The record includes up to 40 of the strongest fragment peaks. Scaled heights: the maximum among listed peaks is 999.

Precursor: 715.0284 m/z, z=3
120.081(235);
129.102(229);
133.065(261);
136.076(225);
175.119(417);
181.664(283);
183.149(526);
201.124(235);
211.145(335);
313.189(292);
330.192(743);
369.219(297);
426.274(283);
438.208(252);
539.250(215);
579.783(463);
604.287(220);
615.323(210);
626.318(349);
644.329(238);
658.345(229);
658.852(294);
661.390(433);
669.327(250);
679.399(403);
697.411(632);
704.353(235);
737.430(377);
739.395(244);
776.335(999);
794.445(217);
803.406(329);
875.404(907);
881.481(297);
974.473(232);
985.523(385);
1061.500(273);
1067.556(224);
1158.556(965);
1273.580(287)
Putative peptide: PLASSSTILDPSVVGDEHYR (prob. 99%)
Mods: none
Theoretical neutral mass: 2142.0593 Da
Matched intensity: 52%
Bond coverage: 11 of 19
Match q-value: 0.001
Assignments:
175.119: y1
604.287: y4
776.335: y6
875.404: y7
438.208: y7++
974.473: y8
1061.500: y9
1158.556: y10
579.783: y10++
1273.580: y11
211.145: b2
369.219: b4
644.329: b7
985.523: b10
626.318: b7-H2O
739.395: b8-H2O
183.149: a2
136.076: Y immonium

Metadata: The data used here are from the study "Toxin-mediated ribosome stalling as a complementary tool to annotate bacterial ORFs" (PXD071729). The sample under study is from Mycobacterium tuberculosis H37Rv. The proteins had been digested by trypsin. Mass spectrometer used: Orbitrap Eclipse.